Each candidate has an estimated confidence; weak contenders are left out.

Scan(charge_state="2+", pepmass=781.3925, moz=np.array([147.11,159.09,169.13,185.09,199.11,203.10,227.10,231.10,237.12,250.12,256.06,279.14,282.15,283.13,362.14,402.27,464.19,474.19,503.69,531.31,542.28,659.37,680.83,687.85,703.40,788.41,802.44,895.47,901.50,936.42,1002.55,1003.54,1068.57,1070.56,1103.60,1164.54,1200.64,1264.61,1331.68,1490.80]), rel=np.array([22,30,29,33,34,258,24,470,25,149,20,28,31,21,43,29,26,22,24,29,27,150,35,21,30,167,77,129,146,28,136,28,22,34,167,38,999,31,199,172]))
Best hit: TEMPTTLEGAEAAIK
How sure: secure, 99%
Other possibilities: none close
PTMs: none; Formula: C66H112N16O25S; Calculated mass: 1560.7705 Da; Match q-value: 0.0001; Protein match: Spectrin beta chain, non-erythrocytic 1 (SPTBN1, Q01082); Position in protein: 1195-1209; Precursor neutral mass: 1560.770 Da; Stretches of unproven order: T1-E2, G9-A10, A12-I14
Peak labels: y1 (147.11) | y4 (402.27) | y5 (531.31) | y7 (659.37) | y8 (788.41) | y9 (901.50) | y10 (1002.55) | y11 (1103.60) | y12 (1200.64) | y13 (1331.68) | b2 (231.10) | b3 (362.14) | a2 (203.10) | int(PT) (199.11) | int(PTTLE) (542.28)

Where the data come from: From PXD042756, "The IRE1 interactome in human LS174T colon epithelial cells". Sample organism: Homo sapiens. Sample conditions: strain: LS174T; material: colon epithelial cell line. Protease for the digest: trypsin. MS instrument: Q Exactive. Peaks come from MaxQuant's processed lists, in which most multiply charged fragments are given as 1+.